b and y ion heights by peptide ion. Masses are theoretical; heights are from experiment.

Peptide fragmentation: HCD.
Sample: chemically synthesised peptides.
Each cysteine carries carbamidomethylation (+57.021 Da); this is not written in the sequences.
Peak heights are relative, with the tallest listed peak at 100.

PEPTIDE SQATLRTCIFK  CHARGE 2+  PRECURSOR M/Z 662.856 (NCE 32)
147.113 66 y1
216.098 100 b2
287.135 23 b3
294.181 87 y2
388.183 6 b4
407.265 8 y3
459.727 14 b8^2
516.269 3 b9^2
519.792 5 y8^2
555.310 13 y9^2
567.296 5 y4
619.340 7 y10^2
657.368 13 b6
668.344 8 y5
758.416 6 b7
824.445 10 y6
918.446 40 b8
937.529 15 y7
1031.530 54 b9
1038.576 27 y8
1109.614 55 y9
1178.599 29 b10

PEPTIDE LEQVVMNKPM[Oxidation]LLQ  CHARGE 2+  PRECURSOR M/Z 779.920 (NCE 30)
147.076 24 y1
243.134 39 b2
260.160 11 y2
371.193 100 b3
470.261 51 b4
520.280 2 y4
569.329 22 b5
593.802 5 b10^2
617.333 28 y5
650.344 8 b11^2
700.370 5 b6
745.428 7 y6
814.413 4 b7
859.471 17 y7
942.508 2 b8
990.511 32 y8
1039.560 2 b9
1089.579 32 y9
1186.596 4 b10
1188.648 12 y10
1299.680 7 b11
1316.707 3 y11

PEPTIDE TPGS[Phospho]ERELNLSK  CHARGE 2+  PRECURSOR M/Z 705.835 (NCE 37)
147.113 71 y1
199.108 30 b2
234.145 100 y2
347.229 22 y3
532.724 12 b9^2
988.542 11 y8

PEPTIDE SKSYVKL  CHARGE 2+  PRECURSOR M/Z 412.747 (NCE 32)
132.102 37 y1
216.134 51 b2
260.197 100 y2
303.166 12 b3
347.200 6 b6^2
359.265 26 y3
369.231 19 y6^2
466.230 17 b4
522.329 10 y4
565.298 11 b5
609.361 67 y5
693.393 7 b6

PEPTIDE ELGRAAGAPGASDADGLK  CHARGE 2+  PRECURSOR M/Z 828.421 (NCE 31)
147.113 40 y1
260.197 12 y2
317.218 100 y3
432.245 17 y4
456.257 11 b4
476.254 2 b11^2
503.282 45 y5
527.294 6 b5
577.283 6 b13^2
598.331 11 b6
612.802 1 b14^2
618.309 8 y6
655.352 11 b7
670.315 5 b15^2
698.826 20 b16^2
705.341 12 y7
707.358 10 y16^2
726.389 80 b8
755.368 8 b17^2
763.900 29 y17^2
776.378 5 y8
823.442 2 b9
833.400 5 y9
880.464 6 b10
930.453 55 y10
951.501 18 b11
1001.490 4 y11
1038.533 8 b12
1058.511 11 y12
1129.548 6 y13
1153.560 48 b13
1200.585 10 y14
1224.597 11 b14
1339.624 52 b15
1396.645 19 b16
1509.729 14 b17

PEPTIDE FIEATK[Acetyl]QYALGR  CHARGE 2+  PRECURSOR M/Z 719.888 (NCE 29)
175.119 6 y1
232.140 25 y2
261.160 39 b2
345.224 17 y3
390.202 23 b3
416.262 23 y4
439.248 6 y7^2
461.239 6 b4
489.772 9 y8^2
562.287 2 b5
579.325 33 y5
589.812 6 y10^2
646.354 5 y11^2
707.383 38 y6
732.393 2 b6
877.489 33 y7
978.537 58 y8
1049.574 73 y9
1094.552 2 b9
1178.616 100 y10

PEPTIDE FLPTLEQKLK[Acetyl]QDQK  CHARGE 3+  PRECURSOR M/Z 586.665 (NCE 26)
261.160 9 b2
275.171 5 y2
518.257 1 y4
529.304 1 y8^2
593.825 2 y9^2
650.367 9 y10^2
688.362 2 y5
700.891 9 y11^2
701.387 3 b6
749.417 100 y12^2
801.446 2 y6
805.959 1 y13^2
929.541 1 y7
1057.600 1 y8

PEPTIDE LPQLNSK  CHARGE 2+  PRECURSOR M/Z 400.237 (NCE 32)
147.113 33 y1
211.144 3 b2
234.145 7 y2
339.203 6 b3
343.695 100 y6^2
348.188 10 y3
461.272 21 y4
589.330 23 y5
686.383 31 y6

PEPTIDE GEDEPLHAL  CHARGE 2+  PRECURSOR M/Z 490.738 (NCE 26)
132.102 3 y1
187.071 63 b2
203.139 4 y2
275.671 8 y5^2
302.098 33 b3
340.198 28 y3
397.706 3 y7^2
425.190 1 b8^2
431.141 11 b4
453.282 6 y4
550.335 100 y5
679.377 17 y6
778.337 2 b7
794.404 96 y7
849.374 2 b8